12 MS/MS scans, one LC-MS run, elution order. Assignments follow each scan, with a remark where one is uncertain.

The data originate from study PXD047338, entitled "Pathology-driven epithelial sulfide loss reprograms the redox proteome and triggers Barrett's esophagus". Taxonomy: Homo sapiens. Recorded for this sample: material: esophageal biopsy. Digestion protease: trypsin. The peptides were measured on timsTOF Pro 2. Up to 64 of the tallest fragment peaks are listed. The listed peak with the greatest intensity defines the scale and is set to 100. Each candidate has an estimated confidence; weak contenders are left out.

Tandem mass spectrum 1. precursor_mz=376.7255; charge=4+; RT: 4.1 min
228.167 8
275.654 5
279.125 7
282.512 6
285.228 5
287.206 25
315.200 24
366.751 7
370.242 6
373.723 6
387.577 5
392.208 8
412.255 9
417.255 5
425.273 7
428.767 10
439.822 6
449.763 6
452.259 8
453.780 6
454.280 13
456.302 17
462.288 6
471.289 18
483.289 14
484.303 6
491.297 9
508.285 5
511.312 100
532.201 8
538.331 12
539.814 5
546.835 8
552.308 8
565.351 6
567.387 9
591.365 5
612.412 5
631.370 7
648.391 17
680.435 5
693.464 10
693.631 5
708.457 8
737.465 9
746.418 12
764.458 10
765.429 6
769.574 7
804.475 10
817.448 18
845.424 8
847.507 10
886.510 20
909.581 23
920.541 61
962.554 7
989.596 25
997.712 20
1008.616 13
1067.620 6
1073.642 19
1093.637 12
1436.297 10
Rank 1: no peptide assigned

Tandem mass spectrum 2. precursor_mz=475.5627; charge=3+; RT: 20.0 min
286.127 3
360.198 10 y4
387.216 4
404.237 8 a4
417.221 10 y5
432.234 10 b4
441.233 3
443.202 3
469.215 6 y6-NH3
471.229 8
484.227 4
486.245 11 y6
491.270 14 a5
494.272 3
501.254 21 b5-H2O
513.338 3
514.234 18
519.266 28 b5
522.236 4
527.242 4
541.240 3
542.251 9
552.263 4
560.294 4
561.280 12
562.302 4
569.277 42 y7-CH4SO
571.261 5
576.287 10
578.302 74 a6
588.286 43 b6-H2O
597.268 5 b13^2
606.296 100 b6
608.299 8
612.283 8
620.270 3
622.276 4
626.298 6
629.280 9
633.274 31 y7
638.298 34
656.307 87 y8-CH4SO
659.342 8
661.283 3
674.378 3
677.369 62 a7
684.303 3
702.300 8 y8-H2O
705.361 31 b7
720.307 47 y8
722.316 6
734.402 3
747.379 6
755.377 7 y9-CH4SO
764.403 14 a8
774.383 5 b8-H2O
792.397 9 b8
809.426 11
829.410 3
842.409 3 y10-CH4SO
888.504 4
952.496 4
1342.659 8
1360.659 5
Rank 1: RGAFSSVSM[Oxidation]S[Dehydrated]GGAGR (confidence 90%)

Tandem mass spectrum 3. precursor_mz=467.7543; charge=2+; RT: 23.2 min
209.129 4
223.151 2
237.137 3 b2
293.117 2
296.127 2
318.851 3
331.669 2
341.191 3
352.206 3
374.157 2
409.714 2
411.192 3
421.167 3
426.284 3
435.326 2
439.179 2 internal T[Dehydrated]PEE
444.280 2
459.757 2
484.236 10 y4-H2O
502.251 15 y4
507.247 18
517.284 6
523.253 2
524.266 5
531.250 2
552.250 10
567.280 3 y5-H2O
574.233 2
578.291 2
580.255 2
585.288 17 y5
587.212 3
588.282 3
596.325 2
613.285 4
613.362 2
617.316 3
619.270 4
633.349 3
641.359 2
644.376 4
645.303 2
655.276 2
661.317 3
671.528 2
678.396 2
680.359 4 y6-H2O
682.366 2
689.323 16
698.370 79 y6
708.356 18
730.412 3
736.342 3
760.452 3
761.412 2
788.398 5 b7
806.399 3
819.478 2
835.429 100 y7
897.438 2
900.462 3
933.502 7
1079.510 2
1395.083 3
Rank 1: VHLT[Dehydrated]PEEK (confidence 85%)

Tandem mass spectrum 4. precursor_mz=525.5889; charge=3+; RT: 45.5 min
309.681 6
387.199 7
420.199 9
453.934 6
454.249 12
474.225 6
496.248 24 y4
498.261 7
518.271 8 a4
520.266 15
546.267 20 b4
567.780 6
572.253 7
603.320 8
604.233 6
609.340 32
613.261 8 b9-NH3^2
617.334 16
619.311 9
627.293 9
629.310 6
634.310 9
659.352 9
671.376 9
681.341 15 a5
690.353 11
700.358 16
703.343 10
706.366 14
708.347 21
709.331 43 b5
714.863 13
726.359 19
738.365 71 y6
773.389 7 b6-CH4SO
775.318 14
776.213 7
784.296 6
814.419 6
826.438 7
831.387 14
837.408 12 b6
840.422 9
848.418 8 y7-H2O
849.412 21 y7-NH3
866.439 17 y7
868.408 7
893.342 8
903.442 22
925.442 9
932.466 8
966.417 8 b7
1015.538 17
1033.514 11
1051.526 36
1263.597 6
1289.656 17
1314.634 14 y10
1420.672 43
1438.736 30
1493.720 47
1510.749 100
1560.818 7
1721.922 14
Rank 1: M[Oxidation]LREYQELM[Dioxidation]SVK (confidence 85%)

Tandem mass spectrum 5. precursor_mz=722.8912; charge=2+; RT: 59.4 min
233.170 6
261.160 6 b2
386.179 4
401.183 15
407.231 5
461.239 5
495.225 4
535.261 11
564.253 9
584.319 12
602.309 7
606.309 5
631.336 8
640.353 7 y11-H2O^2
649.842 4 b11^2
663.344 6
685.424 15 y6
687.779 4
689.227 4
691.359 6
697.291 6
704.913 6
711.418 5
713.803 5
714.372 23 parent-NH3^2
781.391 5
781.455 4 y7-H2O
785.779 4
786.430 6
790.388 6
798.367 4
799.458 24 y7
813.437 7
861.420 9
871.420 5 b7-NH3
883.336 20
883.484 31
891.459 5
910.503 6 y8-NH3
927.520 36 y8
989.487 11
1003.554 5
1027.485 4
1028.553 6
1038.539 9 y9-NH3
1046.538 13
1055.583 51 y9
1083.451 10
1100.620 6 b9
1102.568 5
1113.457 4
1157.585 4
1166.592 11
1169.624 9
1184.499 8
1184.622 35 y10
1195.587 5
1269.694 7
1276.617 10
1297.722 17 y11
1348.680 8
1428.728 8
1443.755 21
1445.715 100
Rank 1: FLEQQNKVLDT[Dehydrated]K (confidence 35%) / FLEQQNKVLD[Dehydrated]TK (confidence 20%)
Positional isomers that this scan does not fully resolve.

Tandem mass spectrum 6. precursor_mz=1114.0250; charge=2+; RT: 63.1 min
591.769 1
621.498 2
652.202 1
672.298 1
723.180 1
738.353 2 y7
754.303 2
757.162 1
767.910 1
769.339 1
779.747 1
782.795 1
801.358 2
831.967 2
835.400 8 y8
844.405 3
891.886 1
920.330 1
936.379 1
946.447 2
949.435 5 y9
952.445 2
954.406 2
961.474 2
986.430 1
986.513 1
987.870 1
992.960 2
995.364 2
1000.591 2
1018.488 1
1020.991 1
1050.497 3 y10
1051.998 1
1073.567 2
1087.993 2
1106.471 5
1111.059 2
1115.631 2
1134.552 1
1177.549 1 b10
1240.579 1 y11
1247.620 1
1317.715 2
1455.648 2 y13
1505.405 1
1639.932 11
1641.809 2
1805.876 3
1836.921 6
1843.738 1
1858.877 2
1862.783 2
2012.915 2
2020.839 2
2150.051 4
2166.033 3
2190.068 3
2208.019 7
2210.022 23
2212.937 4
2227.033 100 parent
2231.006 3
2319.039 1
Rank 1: QLNSESLSQW[Trp->Kynurenin]TNPSTM[Oxidation]ANAK (confidence 40%)

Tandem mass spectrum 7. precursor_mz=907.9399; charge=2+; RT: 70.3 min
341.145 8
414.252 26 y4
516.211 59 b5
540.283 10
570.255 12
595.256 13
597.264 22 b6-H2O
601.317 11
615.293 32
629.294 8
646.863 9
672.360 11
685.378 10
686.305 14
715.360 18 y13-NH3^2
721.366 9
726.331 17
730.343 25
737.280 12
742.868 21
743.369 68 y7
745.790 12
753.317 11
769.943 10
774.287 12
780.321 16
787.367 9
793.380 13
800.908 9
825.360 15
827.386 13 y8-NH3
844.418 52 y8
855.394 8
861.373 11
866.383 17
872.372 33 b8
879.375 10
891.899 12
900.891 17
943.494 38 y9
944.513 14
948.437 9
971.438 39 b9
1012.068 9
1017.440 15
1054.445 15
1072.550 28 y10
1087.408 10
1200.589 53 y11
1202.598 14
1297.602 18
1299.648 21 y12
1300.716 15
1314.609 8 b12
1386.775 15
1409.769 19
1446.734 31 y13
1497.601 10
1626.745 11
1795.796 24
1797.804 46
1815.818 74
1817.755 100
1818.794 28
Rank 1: D[Dehydrated]DGVFVQEVTQNSPAAR (confidence 45%) / DD[Dehydrated]GVFVQEVTQNSPAAR (confidence 45%)
Positional isomers that this scan does not fully resolve.

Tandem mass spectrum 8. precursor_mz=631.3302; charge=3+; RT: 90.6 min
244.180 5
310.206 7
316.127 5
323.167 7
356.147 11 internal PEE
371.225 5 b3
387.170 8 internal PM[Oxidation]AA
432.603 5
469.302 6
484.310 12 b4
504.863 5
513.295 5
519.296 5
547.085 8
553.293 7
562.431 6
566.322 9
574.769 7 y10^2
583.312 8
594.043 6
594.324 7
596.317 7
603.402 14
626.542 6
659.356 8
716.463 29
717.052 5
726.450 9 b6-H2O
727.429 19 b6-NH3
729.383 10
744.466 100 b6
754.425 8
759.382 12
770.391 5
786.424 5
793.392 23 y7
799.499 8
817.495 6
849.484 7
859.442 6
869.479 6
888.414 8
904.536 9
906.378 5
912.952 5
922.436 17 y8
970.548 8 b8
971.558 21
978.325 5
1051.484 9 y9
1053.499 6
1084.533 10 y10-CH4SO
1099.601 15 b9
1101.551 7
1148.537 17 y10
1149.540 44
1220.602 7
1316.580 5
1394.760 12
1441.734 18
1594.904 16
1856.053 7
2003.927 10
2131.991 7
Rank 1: KLELFLPEEYPM[Oxidation]AAPK (confidence 80%)

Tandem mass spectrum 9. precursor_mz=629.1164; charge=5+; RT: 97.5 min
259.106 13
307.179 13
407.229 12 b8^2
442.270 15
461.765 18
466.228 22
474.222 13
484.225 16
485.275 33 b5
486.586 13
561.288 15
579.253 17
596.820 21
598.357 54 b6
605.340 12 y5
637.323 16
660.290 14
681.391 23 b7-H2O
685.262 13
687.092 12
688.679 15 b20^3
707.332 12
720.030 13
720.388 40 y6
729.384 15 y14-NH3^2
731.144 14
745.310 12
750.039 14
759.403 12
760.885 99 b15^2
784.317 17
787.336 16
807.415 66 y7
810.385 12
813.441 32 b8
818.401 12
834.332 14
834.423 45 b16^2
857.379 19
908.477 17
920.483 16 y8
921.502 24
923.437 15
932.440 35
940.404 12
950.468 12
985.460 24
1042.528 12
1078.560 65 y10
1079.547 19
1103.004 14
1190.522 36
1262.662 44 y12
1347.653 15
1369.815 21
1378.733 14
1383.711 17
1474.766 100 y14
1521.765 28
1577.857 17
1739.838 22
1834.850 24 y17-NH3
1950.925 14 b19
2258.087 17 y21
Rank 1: KVADALTNAVAHVDDM[Oxidation]PN[Deamidated]ALSALSDLHAHK (confidence 70%)

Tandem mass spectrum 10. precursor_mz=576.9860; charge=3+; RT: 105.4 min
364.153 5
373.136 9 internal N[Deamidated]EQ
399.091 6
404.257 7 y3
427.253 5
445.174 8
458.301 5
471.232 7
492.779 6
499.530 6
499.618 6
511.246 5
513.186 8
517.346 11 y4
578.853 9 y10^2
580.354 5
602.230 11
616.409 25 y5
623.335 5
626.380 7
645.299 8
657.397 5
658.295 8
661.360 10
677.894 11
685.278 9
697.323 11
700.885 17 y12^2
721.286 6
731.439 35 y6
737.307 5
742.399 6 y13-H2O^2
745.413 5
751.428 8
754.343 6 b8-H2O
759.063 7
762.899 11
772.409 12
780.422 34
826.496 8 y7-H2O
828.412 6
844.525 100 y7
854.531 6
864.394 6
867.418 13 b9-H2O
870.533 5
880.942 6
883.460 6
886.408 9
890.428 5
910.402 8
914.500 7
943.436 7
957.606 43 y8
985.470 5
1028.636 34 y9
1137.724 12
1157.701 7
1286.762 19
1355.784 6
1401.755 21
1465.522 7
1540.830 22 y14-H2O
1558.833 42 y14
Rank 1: GIGTN[Deamidated]EQAIIDVLTKR (confidence 95%)

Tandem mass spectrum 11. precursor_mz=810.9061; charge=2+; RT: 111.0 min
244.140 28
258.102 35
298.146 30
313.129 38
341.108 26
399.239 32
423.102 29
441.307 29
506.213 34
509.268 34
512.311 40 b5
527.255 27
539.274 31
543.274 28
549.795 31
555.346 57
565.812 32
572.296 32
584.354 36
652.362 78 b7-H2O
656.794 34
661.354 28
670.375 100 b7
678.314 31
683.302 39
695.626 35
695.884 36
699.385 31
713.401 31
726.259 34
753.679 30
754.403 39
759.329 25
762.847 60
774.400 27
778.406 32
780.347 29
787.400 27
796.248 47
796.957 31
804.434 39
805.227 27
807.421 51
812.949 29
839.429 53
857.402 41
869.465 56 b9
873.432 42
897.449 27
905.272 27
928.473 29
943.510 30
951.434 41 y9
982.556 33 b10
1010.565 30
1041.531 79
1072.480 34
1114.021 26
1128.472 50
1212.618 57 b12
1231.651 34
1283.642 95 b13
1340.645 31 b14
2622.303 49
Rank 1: GVLELASAQLDDAGVY (confidence 90%)

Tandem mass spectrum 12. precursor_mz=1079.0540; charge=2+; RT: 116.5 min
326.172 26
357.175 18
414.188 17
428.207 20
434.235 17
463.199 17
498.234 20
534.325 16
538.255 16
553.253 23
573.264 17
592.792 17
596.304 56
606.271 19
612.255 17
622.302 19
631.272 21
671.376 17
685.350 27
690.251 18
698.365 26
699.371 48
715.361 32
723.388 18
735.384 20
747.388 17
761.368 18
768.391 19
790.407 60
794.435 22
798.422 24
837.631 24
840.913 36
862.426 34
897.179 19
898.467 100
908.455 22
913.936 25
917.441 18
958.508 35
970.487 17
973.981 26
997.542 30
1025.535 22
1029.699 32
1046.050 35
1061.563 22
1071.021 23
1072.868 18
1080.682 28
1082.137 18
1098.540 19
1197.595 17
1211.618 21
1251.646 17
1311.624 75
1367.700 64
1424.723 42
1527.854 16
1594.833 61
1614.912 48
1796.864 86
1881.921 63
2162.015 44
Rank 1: no confident match